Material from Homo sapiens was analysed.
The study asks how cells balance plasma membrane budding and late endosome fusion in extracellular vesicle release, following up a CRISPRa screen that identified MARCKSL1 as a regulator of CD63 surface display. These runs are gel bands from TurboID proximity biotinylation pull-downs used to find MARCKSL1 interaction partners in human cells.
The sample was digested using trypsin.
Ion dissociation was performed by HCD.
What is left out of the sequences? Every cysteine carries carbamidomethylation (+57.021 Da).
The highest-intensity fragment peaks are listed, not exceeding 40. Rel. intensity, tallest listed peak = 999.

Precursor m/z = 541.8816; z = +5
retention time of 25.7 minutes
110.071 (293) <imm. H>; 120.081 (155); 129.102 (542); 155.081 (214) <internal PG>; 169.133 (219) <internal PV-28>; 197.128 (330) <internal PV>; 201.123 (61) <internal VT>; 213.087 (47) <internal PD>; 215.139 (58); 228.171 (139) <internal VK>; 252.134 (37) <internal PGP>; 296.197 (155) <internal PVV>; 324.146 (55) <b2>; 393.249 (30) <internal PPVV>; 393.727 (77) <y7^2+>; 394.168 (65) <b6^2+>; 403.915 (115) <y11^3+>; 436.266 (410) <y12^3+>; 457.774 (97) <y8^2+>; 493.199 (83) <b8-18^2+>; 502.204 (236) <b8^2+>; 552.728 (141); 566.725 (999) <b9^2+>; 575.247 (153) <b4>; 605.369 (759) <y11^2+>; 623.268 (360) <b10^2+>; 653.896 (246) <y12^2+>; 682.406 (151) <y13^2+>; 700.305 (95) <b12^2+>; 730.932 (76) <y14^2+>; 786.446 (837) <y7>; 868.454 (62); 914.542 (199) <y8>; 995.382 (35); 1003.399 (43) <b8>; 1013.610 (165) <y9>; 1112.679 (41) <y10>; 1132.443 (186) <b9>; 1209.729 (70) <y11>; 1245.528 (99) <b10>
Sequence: HWNHPDSEELPGPPVVKPQSVTVR
How sure: confident, 99%
Elemental formula: C121H185N35O36; Calculated monoisotopic mass: 2704.3721 Da; Cleavages seen: 13 of 23; Source protein: Wings apart-like protein homolog (WAPL, Q7Z5K2); Location: 559-582; Precursor neutral mass: 2704.372 Da; Order not fixed by the main ion series: H1-W2, N3-H4, P5-D6, S7-E8, P18-R24